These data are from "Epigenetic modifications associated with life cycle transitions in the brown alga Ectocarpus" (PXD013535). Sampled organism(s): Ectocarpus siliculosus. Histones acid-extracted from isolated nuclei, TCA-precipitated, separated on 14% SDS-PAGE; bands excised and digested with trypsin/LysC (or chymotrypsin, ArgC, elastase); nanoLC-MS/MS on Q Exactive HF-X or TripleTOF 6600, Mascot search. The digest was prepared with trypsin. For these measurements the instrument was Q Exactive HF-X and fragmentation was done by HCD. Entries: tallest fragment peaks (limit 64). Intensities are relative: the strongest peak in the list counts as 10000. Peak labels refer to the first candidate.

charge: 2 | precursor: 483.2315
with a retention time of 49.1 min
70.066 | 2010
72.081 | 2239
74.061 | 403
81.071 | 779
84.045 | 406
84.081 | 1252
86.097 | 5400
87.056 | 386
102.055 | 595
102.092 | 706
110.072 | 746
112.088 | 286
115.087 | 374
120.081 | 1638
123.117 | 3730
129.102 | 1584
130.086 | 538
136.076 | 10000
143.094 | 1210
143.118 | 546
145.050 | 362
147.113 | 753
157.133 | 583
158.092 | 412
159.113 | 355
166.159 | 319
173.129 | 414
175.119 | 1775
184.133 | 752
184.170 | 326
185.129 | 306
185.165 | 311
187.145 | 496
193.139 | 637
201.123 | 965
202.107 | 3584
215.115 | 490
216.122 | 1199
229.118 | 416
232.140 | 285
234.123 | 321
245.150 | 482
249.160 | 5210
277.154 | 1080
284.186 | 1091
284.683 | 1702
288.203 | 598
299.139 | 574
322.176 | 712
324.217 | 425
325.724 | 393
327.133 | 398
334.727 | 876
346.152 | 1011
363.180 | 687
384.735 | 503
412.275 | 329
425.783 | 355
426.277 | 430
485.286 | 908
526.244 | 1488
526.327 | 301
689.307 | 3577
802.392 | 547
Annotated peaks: 175.12 y1 +R; 232.14 y2 +G; 363.18 y3 +M; 526.24 y4 +Y; 689.31 y5 +Y; 802.39 y6 +L; 277.15 b2 +YL; 158.09 y1-NH3; 215.12 y2-NH3; 346.15 y3-NH3; 249.16 a2; 299.14 int(YY-CO); 327.13 int(YY); 86.10 imm(L/I); 112.09 imm(R-NH3); 136.08 imm(Y)
Putative IDs:
1. YLYYMGR (99%)
Modified residues: none; Chemical formula: C46H64N10O11S; Theoretical neutral mass: 964.4477 Da; Mass error: +0.8 ppm; Backbone bonds with an ion: 6 of 6; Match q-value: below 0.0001; Taxon: Ectocarpus siliculosus; Order taken from the database: none